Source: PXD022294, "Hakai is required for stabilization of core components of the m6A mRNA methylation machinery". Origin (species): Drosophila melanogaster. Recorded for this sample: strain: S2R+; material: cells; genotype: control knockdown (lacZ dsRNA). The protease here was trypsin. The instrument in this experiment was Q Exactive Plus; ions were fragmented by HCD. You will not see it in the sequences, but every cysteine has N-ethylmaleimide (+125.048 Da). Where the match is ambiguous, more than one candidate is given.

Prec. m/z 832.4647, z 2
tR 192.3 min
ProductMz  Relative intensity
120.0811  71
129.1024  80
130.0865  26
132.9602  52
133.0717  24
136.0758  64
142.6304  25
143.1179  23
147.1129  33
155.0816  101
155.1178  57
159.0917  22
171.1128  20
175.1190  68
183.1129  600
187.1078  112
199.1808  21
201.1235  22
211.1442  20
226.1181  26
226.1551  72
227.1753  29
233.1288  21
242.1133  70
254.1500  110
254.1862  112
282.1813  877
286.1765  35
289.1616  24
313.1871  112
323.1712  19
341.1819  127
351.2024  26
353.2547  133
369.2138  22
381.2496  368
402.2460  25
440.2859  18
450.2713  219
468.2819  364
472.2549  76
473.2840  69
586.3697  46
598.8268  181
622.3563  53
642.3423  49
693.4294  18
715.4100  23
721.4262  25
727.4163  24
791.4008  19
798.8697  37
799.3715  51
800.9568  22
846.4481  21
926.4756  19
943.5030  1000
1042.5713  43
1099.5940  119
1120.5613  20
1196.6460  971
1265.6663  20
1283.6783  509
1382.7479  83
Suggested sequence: [Delta:H(2)C(2)]-VGVVSPGVPMEIALNR
Estimated probability: 90%
Precursor error: +1.3 ppm
Matched intensity: 87%
Order not shown by the fragments: V1-G2
Annotated peaks: 155.08 PG internal | 155.12 a2 | 175.12 y1 | 183.11 b2 | 187.11 VS internal | 242.11 SPG internal | 254.15 PGV internal | 254.19 a3 | 282.18 b3 | 286.18 VVS internal | 289.16 y2 | 341.18 VSPG internal | 351.20 PGVP internal | 353.25 a4 | 381.25 b4 | 402.25 y3 | 440.29 a5 | 450.27 b5-H2O | 468.28 b5 | 472.25 y8++ | 473.28 y4 | 586.37 y5 | 598.83 y11++ | 622.36 b7 | 642.34 y12++ | 693.43 a8 | 715.41 y6 | 721.43 b8 | 846.45 y7 | 926.48 y8-NH3 | 943.50 y8 | 1042.57 y9 | 1099.59 y10 | 1196.65 y11 | 1265.67 y12-H2O | 1283.68 y12 | 1382.75 y13